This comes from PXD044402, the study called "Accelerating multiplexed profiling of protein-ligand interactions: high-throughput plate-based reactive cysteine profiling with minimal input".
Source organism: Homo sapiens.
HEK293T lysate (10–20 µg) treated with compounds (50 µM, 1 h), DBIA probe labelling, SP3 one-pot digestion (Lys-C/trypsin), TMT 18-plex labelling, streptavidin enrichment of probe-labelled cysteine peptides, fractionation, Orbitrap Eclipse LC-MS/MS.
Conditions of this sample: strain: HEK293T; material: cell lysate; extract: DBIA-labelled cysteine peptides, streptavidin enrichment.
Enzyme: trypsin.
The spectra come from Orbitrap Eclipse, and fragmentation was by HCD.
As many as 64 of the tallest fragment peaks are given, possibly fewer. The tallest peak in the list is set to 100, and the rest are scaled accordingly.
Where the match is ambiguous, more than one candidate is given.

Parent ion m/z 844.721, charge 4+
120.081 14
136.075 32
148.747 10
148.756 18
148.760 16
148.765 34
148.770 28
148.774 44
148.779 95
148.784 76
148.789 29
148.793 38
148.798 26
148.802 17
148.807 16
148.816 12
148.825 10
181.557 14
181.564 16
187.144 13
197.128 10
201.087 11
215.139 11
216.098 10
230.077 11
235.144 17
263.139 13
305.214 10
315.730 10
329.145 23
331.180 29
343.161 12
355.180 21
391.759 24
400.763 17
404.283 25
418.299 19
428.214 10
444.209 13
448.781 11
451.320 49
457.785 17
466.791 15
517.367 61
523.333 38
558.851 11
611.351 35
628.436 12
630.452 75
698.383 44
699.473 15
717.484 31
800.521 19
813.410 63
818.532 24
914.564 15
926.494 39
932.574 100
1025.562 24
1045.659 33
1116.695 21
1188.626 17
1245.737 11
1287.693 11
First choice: (+304.21)-VILSTNIAETSITINDVVYVIDSC(+57.02)K(+304.21) (very high, 99%)
Chemical formula: C137[13C]14H253N31[15N]4O48S; Share of listed intensity explained: 55%; Protein: ATP-dependent RNA helicase A (DHX9, Q08211); Position in protein: 709-733; Precursor neutral mass: 3374.855 Da
Matched peaks: 932.57 b6; 630.45 b3; 813.41 y4; 517.37 b2; 451.32 y1; 698.38 y3; 926.49 y5; 611.35 y2; 1045.66 b7; 136.08 immonium Y; 717.48 b4; 404.28 b1; 1025.56 y6; 818.53 b5; 329.15 int NDV; 1116.70 b8; 800.52 b5-18; 1188.63 y7; 235.14 int VY-28; 914.56 b6-18; 699.47 b4-18; 263.14 int VY; 444.21 int TIND; 187.14 int IT-28; 343.16 int IND; 201.09 int AE; 1245.74 b9; 230.08 int ND; 1287.69 y8; 215.14 int IT; 216.10 int TN; 197.13 int IT-18; 428.21 int NIAE; 305.21 tag ion